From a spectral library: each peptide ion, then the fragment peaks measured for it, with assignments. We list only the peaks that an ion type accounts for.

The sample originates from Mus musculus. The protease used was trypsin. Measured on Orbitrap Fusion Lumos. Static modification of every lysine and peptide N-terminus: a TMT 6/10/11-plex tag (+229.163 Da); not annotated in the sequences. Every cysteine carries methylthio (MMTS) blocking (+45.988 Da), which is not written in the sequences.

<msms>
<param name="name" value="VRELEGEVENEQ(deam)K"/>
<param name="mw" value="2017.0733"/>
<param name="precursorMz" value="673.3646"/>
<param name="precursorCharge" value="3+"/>
<mz>102.055 187.071 226.082 229.118 230.170 243.173 244.093 307.695 376.275 428.758 448.755 457.269 487.307 505.318 521.790 571.324 597.356 616.350 634.361 635.846 667.361 667.691 692.867 710.440 731.378 748.403 757.388 821.909 839.482 856.509 859.435 860.421 877.446 896.503 913.530 976.514 1014.577 1025.546 1042.572 1113.645 1124.614 1141.641 1162.579 1242.688 1270.682 1384.726</mz>
<int>8.6 3.7 4.2 4.1 31.5 3.5 5.9 6.2 42.4 18.9 3.3 7.4 5.7 46.5 100.0 33.9 6.5 9.6 30.1 67.8 37.3 87.1 33.1 8.4 7.0 54.6 24.8 10.5 7.8 6.2 10.5 6.7 41.9 9.1 4.5 12.3 12.7 19.0 43.2 8.0 4.2 13.4 8.8 7.5 13.7 4.0</int>
<ann>"immonium E" "int(EG)" "int(EN-H2O)" "int(EV)" "intact tag" "b2++" "int(EN)" "b3++" "y1+" "b5++" "b6-NH3++" "b6++" "y2-H2O+" "y2+" "b7++" "b8++" "b3-NH3+" "y3-H2O+" "y3+" "b9++" "prec-H2O+++" "prec-NH3+++" "b10++" "b4-NH3+" "y4-NH3+" "y4+" "b11++" "b12++" "b5-NH3+" "b5+" "y5-H2O+" "y5-NH3+" "y5+" "b6-NH3+" "b6+" "y6+" "a7+" "b7-NH3+" "b7+" "a8+" "b8-NH3+" "b8+" "y8+" "a9+" "b9+" "b10+"</ann>
</msms>
Posterior probability: 0.99

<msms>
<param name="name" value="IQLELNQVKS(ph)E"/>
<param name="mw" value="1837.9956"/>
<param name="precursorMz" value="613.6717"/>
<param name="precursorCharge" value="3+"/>
<mz>101.071 102.055 217.082 228.134 230.170 243.108 315.259 343.254 457.333 471.312 556.401 574.339 584.396 672.315 673.407 685.443 713.439 771.384 801.466 808.511 826.522 915.508 940.565 1051.599 1068.624</mz>
<int>6.0 11.3 9.9 8.1 42.7 5.9 5.4 12.3 9.5 39.5 6.5 86.9 41.3 8.4 30.9 9.9 100.0 7.5 6.9 6.3 33.3 9.0 17.9 4.5 8.6</int>
<ann>"immonium Q" "immonium E" "y2-H3PO4+" "int(LN)" "intact tag" "int(NQ)" "a1+" "b1+" "int(VK)" "b2+" "a3+" "y3-H3PO4+" "b3+" "y3+" "y4-H3PO4+" "a4+" "b4+" "y4+" "y5-H3PO4+" "b5-H2O+" "b5+" "y6-H3PO4+" "b6+" "b7-NH3+" "b7+"</ann>
</msms>
Posterior probability: 0.99

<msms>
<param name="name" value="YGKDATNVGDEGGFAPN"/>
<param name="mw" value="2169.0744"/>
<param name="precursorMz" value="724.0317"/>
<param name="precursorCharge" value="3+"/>
<mz>102.055 120.081 133.061 141.102 169.097 213.087 230.113 230.170 301.151 393.233 461.773 497.291 547.815 604.837 654.371 682.882 731.390 731.887 740.395 740.897 804.916 805.418 824.920 833.427 833.928 852.932 853.431 861.938 862.439 922.540 926.468 926.966 935.472 935.973 970.990 971.491 993.576 1208.664 1209.667 1289.734 1307.733</mz>
<int>1.5 19.9 7.2 1.8 2.5 15.6 100.0 10.9 8.0 2.4 16.4 1.7 4.6 20.8 13.1 7.4 2.0 2.5 34.2 38.0 12.1 16.4 2.1 15.6 21.6 2.8 6.4 52.0 78.2 4.7 1.5 2.2 14.9 30.5 5.6 10.8 1.5 2.9 3.1 1.6 1.5</int>
<ann>"immonium E" "immonium F" "y1+" "int(AP-CO)" "int(AP)" "y2-NH3+" "y2+" "intact tag" "y3+" "b1+" "b4++" "b5++" "b6++" "b7++" "b8++" "b9++" "b10-H2O++" "b10-NH3++" "b10++" "b10++ 13C" "b11++" "b11++ 13C" "b12-NH3++" "b12++" "b12++ 13C" "b13-H2O++" "b13-NH3++" "b13++" "b13++ 13C" "b4+" "b14-H2O++" "b14-NH3++" "b14++" "b14++ 13C" "b15++" "b15++ 13C" "b5+" "b7+" "b7+ 13C" "b8-H2O+" "b8+"</ann>
</msms>
Posterior probability: 0.99

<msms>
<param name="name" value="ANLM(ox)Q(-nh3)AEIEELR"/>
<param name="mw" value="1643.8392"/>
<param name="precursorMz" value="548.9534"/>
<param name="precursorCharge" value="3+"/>
<mz>102.055 158.092 175.119 230.170 259.092 271.176 273.212 288.203 301.207 354.166 372.176 387.255 399.234 415.250 417.245 500.339 510.323 527.620 528.277 528.333 546.287 611.371 658.342 659.372 675.369 770.403 788.414 841.440 859.450 922.481 952.472 970.483 986.479</mz>
<int>4.2 4.6 16.9 7.0 4.4 5.5 3.3 35.0 12.5 3.2 3.1 8.4 5.6 88.7 14.1 30.1 12.6 55.7 8.6 100.0 27.2 6.8 4.6 29.8 11.7 35.9 29.1 5.2 5.7 4.1 10.9 58.7 4.1</int>
<ann>"immonium E" "y1-NH3+" "y1+" "intact tag" "int(EE)" "y2-NH3+" "a1+" "y2+" "b1+" "int(EIE-H2O)" "int(EIE)" "a2+" "y3-H2O+" "b2+" "y3+" "a3+" "b3-H2O+" "prec-CH4SO+++" "y4-H2O+" "b3+" "y4+" "b4-CH4SO+" "b4-NH3+" "y5+" "b4+" "y6-H2O+" "y6+" "y7-H2O+" "y7+" "b7-CH4SO+" "y8-H2O+" "y8+" "b7+"</ann>
</msms>
Posterior probability: 0.90